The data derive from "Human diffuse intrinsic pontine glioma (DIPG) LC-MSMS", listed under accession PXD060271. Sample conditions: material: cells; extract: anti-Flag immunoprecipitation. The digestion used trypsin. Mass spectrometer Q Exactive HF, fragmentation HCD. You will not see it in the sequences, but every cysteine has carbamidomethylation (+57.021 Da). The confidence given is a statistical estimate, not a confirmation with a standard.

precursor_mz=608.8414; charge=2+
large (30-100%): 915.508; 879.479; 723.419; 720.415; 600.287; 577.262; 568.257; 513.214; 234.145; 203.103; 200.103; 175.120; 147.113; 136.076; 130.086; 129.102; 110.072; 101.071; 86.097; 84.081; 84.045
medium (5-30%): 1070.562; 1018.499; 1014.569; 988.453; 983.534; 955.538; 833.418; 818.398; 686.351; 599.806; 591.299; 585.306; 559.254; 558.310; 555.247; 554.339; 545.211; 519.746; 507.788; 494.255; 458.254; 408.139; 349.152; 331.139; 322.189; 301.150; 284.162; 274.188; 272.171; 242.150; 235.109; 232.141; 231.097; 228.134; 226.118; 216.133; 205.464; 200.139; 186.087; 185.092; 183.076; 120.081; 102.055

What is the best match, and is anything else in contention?
TTVPRPAPYSK
Posterior probability: 0.99
Other candidates: none

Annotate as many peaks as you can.
y(1)-H2O 129.102
Imm-K-NH3 84.081
y(8) 915.508
y(1) 147.113
y(2) 234.145
b(2) 203.103
y(1)-NH3 130.086
Imm-Y 136.076
b(7) 723.419
b(9) 983.534
b(2)-H2O 185.092
b(3)-H2O 284.162
y(8)^2 458.254
a(9) 955.538
b(10) 1070.562
y(9)^2 507.788
y(9) 1014.569
y(4) 494.255
y(10)^2 558.310
y(2)-H2O 216.133

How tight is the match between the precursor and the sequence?
Taking 608.8379 as the calculated m/z, the error equals +5.8 ppm.

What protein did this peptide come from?
Rab3 GTPase-activating protein catalytic subunit (RAB3GAP1, Q15042), residues 943 to 953.

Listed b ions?
b2, b7, b9 and b10.

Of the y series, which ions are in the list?
y1, y2, y4, y8, y9 and y10.